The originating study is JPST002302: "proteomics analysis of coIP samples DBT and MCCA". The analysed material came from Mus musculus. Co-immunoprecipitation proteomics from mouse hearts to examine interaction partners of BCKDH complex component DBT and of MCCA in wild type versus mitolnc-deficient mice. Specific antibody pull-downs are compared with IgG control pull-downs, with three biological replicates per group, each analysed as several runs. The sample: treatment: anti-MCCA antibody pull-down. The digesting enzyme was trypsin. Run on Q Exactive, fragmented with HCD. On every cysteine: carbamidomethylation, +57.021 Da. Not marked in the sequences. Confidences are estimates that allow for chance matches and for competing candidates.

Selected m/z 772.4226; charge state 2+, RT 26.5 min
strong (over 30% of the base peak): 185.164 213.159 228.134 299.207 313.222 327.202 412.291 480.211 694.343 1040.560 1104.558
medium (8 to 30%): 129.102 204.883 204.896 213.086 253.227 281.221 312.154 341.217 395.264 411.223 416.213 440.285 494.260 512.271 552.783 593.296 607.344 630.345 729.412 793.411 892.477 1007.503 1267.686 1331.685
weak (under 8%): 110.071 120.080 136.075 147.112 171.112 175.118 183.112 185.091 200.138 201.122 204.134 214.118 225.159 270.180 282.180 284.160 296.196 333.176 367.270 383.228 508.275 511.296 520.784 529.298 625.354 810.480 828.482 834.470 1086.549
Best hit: VIGGLPDVVTIM(+15.99)EGK
Estimated probability: 99%
Could also be: none found
PTMs: oxidation on M12
Formula: C68H118N16O22S
Precursor error: -1.3 ppm
Backbone bonds with an ion: 13 of 14
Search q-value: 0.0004
Source protein: Myomesin 2 (Myom2, Q14BI5)
Residues: 1346-1360
Observed mass: 1542.831 Da
Residues whose order the peaks leave open: V1-I2
Labelled peaks:
- y1-H2O, 129.102
- y1, 147.112
- int(IG), 171.112
- int(VT-H2O), 183.112
- int(PD-CO), 185.091
- a2, 185.164
- int(VT), 201.122
- y2, 204.134
- int(PD), 213.086
- b2, 213.159
- int(IGG), 228.134
- b3, 270.180
- a4, 299.207
- int(PDV), 312.154
- b4, 327.202
- y3, 333.176
- int(IGGL), 341.217
- int(PDVV), 411.223
- a5, 412.291
- y4-CH4SO, 416.213
- b5, 440.285
- y4, 480.211
- int(PDVVT), 512.271
- y10-CH4SO²⁺, 520.784
- y5-CH4SO, 529.298
- y10²⁺, 552.783
- y5, 593.296
- int(PDVVTI), 625.354
- y6-CH4SO, 630.345
- y6, 694.343
- y7-CH4SO, 729.412
- y7, 793.411
- y8-CH4SO, 828.482
- y8, 892.477
- y9, 1007.503
- y10-CH4SO, 1040.560
- y10-H2O, 1086.549
- y10, 1104.558
- y13-CH4SO, 1267.686
- y13, 1331.685